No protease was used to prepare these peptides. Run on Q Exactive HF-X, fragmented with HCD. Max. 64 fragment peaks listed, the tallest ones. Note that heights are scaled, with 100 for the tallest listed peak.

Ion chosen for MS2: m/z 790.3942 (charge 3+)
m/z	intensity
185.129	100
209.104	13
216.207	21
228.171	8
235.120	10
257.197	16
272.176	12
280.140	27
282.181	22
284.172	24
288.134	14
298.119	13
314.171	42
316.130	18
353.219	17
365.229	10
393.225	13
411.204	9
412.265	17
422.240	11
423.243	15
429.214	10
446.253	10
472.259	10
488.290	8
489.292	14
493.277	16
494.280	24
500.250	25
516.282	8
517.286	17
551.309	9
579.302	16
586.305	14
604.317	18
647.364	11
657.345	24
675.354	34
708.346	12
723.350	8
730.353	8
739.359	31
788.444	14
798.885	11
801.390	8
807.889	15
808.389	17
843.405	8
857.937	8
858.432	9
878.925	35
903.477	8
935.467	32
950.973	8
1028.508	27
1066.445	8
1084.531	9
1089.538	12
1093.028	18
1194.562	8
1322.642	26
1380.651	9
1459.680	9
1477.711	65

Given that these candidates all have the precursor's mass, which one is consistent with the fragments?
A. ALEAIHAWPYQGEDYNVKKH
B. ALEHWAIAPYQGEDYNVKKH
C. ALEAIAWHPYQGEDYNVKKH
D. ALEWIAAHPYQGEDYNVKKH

Best fit: D

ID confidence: confident
Matched peaks: 185.129 b2 | 1477.711 y12 | 314.171 b3 | 878.925 y15^2 | 935.467 y16^2 | 739.359 y12^2 | 280.140 int(AAH) | 1028.508 y17^2 | 500.250 b4 | 284.172 y2 | 316.130 int(EW) | 1093.028 y18^2 | 808.389 y13^2+i | 412.265 y3 | 257.197 int(KK) | 807.889 y13^2 | 788.444 y6 | 288.134 int(EW-CO) | 393.225 int(IAAH) | 298.119 int(EW-H2O) | 209.104 int(AH) | 1089.538 y9 | 798.885 y13-H2O^2 | 429.214 int(LEW) | 235.120 int(HP) | 472.259 a4 | 411.204 int(LEW-H2O) | 1380.651 y11 | 843.405 y14^2 | 228.171 int(VK) | 903.477 y7 | 730.353 y12-H2O^2